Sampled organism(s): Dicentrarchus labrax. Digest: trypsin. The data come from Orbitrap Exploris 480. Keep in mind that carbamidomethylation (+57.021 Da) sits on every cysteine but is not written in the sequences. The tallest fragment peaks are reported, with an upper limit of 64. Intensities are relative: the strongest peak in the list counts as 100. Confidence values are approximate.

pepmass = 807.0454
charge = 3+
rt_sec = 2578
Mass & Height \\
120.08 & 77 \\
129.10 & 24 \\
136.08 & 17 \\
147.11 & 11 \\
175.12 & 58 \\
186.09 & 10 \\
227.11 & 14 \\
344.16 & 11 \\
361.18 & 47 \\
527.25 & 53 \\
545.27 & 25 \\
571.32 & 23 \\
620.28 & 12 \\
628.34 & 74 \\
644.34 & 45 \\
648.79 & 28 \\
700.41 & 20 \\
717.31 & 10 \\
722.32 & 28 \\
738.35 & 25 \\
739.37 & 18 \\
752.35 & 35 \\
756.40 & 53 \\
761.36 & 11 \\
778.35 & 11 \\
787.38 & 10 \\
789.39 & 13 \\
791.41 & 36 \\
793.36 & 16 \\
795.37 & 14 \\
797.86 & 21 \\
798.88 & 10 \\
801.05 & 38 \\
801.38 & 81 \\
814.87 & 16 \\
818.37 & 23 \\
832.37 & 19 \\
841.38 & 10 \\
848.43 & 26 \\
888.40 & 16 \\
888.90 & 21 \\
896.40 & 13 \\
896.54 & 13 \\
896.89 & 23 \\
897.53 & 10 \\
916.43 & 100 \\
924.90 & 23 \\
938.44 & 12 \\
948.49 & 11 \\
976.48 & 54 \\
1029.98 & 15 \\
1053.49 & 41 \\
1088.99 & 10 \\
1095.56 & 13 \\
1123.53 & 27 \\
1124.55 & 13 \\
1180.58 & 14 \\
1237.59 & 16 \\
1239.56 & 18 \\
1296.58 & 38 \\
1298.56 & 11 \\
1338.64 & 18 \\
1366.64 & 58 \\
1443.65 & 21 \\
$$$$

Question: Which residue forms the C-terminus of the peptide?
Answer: It is arginine (R).

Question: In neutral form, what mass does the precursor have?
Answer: The calculation (m/z − 1.00728) × 3 returns 2418.114 Da.

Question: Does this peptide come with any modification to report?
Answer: No modifications to list.

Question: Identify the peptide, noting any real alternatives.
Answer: SRTAEVFGQFGGEHCQGPIGER (99%)

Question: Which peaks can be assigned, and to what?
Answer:
* 120.08 = immonium F
* 175.12 = y1+
* 186.09 = int(GQ)
* 227.11 = b2-NH3+
* 344.16 = y3-NH3+
* 361.18 = y3+
* 527.25 = y9++
* 545.27 = b5+
* 571.32 = y5+
* 620.28 = y11++
* 628.34 = y6+
* 644.34 = b6+
* 648.79 = y12++
* 722.32 = y13++
* 739.37 = y7-NH3+
* 752.35 = b14++
* 756.40 = y7+
* 791.41 = b7+
* 801.38 = prec-NH3+++
* 814.87 = y15++
* 832.37 = b15++
* 848.43 = b8+
* 888.40 = y16++
* 888.90 = y16++ iso1
* 896.40 = b16++
* 896.89 = b16++ iso1
* 916.43 = y8+
* 924.90 = b17++
* 948.49 = a9+
* 976.48 = b9+
* 1029.98 = b19++
* 1053.49 = y9+
* 1180.58 = b11+
* 1237.59 = b12+
* 1239.56 = y11+
* 1296.58 = y12+
* 1338.64 = a13+
* 1366.64 = b13+
* 1443.65 = y13+